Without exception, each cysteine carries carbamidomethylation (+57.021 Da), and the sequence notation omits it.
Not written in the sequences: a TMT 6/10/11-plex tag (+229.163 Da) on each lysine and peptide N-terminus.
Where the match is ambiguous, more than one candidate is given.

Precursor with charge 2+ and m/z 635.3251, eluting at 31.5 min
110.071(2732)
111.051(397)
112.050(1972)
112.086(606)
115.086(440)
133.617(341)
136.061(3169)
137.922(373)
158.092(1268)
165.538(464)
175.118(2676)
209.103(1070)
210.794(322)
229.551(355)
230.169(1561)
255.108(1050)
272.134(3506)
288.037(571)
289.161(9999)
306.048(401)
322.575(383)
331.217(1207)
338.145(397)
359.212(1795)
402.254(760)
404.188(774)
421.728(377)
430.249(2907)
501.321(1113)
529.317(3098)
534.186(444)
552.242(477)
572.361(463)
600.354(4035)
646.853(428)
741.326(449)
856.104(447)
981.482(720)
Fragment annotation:
110.071 immonium H
112.086 immonium R-NH3
158.092 y1-NH3
175.118 y1
209.103 internal AH
230.169 cleaved tag
272.134 y2-NH3
289.161 y2
331.217 a1
338.145 internal AHE
359.212 b1
402.254 a2
404.188 y3
430.249 b2
501.321 a3
529.317 b3
572.361 a4
600.354 b4
741.326 y6
981.482 b7
Match: EAVAHEN[Deamidated]NR
Confidence in the match: very strong
Lower-ranked matches: none found
Modifications: deamidation on N7
Chemical formula: C49[13C]4H85N16[15N]O19
Theoretical neutral mass: 1268.6312 Da
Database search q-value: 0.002
Source protein: Gamma-soluble NSF attachment protein (NAPG, Q99747)
Organism: Homo sapiens

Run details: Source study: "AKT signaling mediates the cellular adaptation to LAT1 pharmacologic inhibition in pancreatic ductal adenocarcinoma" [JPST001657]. Sampled organism(s): Homo sapiens. Recorded for this sample: strain: MIA PaCa-2; material: cells. For digestion, trypsin was used. The peptides were measured on Q Exactive.